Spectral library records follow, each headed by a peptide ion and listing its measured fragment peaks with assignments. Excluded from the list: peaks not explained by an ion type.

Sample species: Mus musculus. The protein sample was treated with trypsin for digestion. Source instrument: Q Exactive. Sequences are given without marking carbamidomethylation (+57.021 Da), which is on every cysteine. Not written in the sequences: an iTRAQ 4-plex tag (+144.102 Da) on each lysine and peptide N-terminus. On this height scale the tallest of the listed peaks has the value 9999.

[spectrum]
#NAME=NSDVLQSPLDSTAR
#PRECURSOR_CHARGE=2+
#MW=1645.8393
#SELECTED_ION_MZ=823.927
peak|mz|Intensity|label
1|101.071|371|imm Q
2|145.108|2231|tag ion
3|157.108|331|y1-H2O
4|158.092|879|y1-NH3
5|175.119|4191|y1
6|183.149|545|int(PL-CO)
7|211.144|375|int(PL)
8|216.097|411|int(QS)
9|229.129|408|y2-NH3
10|231.158|445|a1
11|246.155|692|y2
12|259.152|1558|b1
13|326.170|926|int(PLD)
14|346.184|345|b2
15|413.203|637|int(SPLD)
16|434.235|5788|y4
17|443.200|415|b3-H2O
18|444.184|767|b3-NH3
19|461.211|9999|b3
20|532.285|517|a4
21|560.280|3817|b4
22|645.371|525|a5
23|673.365|1362|b5
24|742.372|447|y7-NH3
25|759.399|1929|y7
26|801.424|733|b6
27|814.923|375|prec-H2O++
28|846.428|2177|y8
29|956.482|634|y9-H2O
30|957.468|514|y9-NH3
31|974.489|1084|y9
32|1087.573|2280|y10
33|1186.639|1124|y11
34|1301.676|338|y12
Reliability: confident

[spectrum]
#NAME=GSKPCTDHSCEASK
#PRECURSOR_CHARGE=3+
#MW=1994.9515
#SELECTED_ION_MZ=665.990
peak|mz|Intensity|label
1|110.071|5105|imm H
2|145.108|2231|tag ion
3|202.130|548|b1
4|225.098|1721|int(HS)
5|248.069|711|int(SC)
6|253.094|668|int(DH)
7|258.090|497|int(PC)
8|281.182|965|b3++
9|291.215|4818|y1
10|360.236|744|y2-H2O
11|378.246|4059|y2
12|409.725|867|b5++
13|449.285|3483|y3
14|451.245|733|b6-H2O++
15|460.251|789|b6++
16|472.722|1064|y7-H2O++
17|474.164|551|int(PCTD)
18|481.728|1207|y7++
19|514.170|483|int(CTDH)
20|517.763|9999|b7++
21|533.366|1883|a3
22|543.348|975|b3-H2O
23|560.316|872|y4-H2O
24|561.360|2744|b3
25|577.290|1099|b8-H2O++
26|578.327|2076|y4
27|586.292|1767|b8++
28|620.803|878|b9-H2O++
29|629.805|704|b9++
30|630.310|891|b9++ isotope
31|659.986|2085|prec-H2O+++
32|709.304|694|y11-H2O++
33|709.822|692|b10++
34|718.308|820|y11++
35|738.357|3270|y5
36|774.348|717|b11++
37|807.378|1131|y6-H2O
38|825.390|5002|y6
39|901.481|643|b6-H2O
40|944.437|881|y7-H2O
41|962.443|2234|y7
42|1034.516|3272|b7
Reliability: confident